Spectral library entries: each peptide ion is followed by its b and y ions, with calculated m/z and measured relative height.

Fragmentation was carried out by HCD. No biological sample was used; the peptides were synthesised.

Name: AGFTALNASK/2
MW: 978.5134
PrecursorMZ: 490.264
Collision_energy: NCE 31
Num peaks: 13
129.066 8 b2+
147.113 100 y1+
234.145 4 y2+
276.134 13 b3+
305.182 1 y3+
352.701 1 y7++
377.182 12 b4+
419.225 14 y4+
532.309 4 y5+
603.346 15 y6+
704.394 15 y7+
833.415 34 b9+
908.484 5 y9+

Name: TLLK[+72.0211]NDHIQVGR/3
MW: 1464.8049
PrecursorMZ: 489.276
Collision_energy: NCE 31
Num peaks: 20
175.119 27 y1+
215.139 39 b2+
230.137 7 y4++
232.140 15 y2+
328.223 1 b3+
331.209 12 y3+
355.209 6 y6++
379.208 1 b6++
459.267 28 y4+
469.744 20 y8++
569.802 73 y9++
572.352 13 y5+
617.843 11 b10++
626.344 100 y10++
682.886 6 y11++
709.410 13 y6+
824.437 6 y7+
894.468 1 b7+
938.480 11 y8+
1138.596 3 y9+

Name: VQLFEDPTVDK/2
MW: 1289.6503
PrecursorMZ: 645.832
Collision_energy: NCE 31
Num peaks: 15
147.113 15 y1+
228.134 100 b2+
262.140 12 y2+
341.218 17 b3+
361.208 8 y3+
462.256 3 y4+
475.727 1 y8++
488.287 1 b4+
532.269 1 y9++
559.309 79 y5+
674.336 14 y6+
803.378 14 y7+
950.447 27 y8+
1063.531 46 y9+
1191.589 1 y10+

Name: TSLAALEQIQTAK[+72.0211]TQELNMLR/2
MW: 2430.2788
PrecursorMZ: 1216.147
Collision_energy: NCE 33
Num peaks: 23
175.119 56 y1+
189.087 7 b2+
288.203 13 y2+
302.171 17 b3+
373.208 28 b4+
419.243 10 y3+
444.245 25 b5+
533.286 22 y4+
557.329 17 b6+
646.370 24 y5+
686.372 9 b7+
775.413 22 y6+
814.430 10 b8+
903.472 29 y7+
1004.519 48 y8+
1204.635 55 y9+
1275.673 44 y10+
1376.720 58 y11+
1504.779 100 y12+
1617.863 40 y13+
1745.921 24 y14+
1874.964 23 y15+
1988.048 10 y16+

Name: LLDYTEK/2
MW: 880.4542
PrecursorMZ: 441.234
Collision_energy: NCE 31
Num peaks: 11
147.113 20 y1+
227.175 16 b2+
276.155 16 y2+
328.150 2 y5++
342.202 3 b3+
377.203 21 y3+
384.692 1 y6++
505.266 1 b4+
540.266 26 y4+
655.293 100 y5+
768.377 51 y6+

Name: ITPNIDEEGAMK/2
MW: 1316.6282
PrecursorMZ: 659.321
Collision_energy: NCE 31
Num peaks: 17
147.113 37 y1+
215.139 34 b2+
278.153 10 y2+
349.190 3 y3+
390.166 3 y7++
406.212 10 y4+
426.235 4 b4+
503.729 2 y9++
552.255 100 y10++
602.779 6 y11++
664.297 13 y6+
779.324 45 y7+
892.408 35 y8+
1006.451 32 y9+
1040.490 1 b10+
1103.504 61 y10+
1204.551 6 y11+

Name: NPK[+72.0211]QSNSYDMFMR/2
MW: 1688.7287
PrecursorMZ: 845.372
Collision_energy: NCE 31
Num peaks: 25
175.119 33 y1+
212.103 10 b2+
306.159 14 y2+
412.219 52 b3+
453.228 19 y3+
475.199 1 y7++
540.278 4 b4+
584.268 41 y4+
627.310 5 b5+
639.766 1 y10++
699.295 21 y5+
739.824 7 y11++
758.316 1 b12++
788.350 35 y12++
862.359 14 y6+
949.391 25 y7+
991.448 1 b8+
1063.434 27 y8+
1106.475 1 b9+
1150.466 100 y9+
1237.515 1 b10+
1278.524 79 y10+
1384.584 1 b11+
1478.640 16 y11+
1575.693 1 y12+

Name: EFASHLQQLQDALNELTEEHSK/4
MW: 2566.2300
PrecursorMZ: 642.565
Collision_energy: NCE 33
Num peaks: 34
147.113 5 y1+
234.145 17 y2+
277.118 7 b2+
315.148 3 y5++
365.672 3 y6++
371.204 31 y3+
407.198 2 b7++
422.214 3 y7++
471.227 3 b8++
486.735 2 y8++
500.246 23 y4+
543.757 8 y9++
591.799 3 b10++
600.299 9 y10++
629.289 31 y5+
635.817 5 y11++
649.312 9 b11++
684.831 8 b12++
685.330 10 b6+
693.331 13 y12++
730.337 100 y6+
757.360 6 y13++
813.389 14 b7+
813.403 14 y21+++
843.421 54 y7+
941.448 11 b8+
972.463 33 y8+
1054.532 6 b9+
1086.506 63 y9+
1182.590 6 b10+
1199.590 14 y10+
1270.627 10 y11+
1368.654 6 b12+
1385.654 9 y12+

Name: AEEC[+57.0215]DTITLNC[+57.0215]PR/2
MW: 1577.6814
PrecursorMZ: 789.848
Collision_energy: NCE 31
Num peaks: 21
175.119 16 y1+
201.087 48 b2+
272.172 21 y2+
330.130 18 b3+
432.202 19 y3+
437.234 1 y7++
490.160 7 b4+
546.245 42 y4+
605.187 5 b5+
625.287 3 y10++
659.329 32 y5+
706.235 5 b6+
760.377 100 y6+
819.319 1 b7+
873.461 31 y7+
920.367 1 b8+
974.509 28 y8+
1089.536 29 y9+
1249.566 18 y10+
1378.609 6 y11+
1507.652 1 y12+

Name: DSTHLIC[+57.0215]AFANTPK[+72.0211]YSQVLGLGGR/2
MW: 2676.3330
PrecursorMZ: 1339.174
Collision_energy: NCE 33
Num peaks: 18
175.119 4 y1+
289.162 13 y3+
402.246 7 y4+
441.173 82 b4+
459.267 16 y5+
554.257 100 b5+
572.352 14 y6+
667.341 42 b6+
671.420 8 y7+
799.478 5 y8+
886.510 16 y9+
1049.574 10 y10+
1346.743 52 y12+
1447.790 12 y13+
1561.833 22 y14+
1632.870 17 y15+
1779.939 17 y16+
1850.976 10 y17+

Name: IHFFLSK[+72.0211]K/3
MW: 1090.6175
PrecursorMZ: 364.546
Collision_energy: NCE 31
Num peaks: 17
147.113 12 y1+
217.634 4 y3++
251.150 34 b2+
273.147 1 b4++
274.176 1 y4++
329.689 1 b5++
347.229 24 y2+
373.205 1 b6++
398.219 70 b3+
434.261 100 y3+
489.774 1 y7++
545.287 31 b4+
547.345 12 y4+
658.371 4 b5+
694.413 1 y5+
745.403 1 b6+
841.482 1 y6+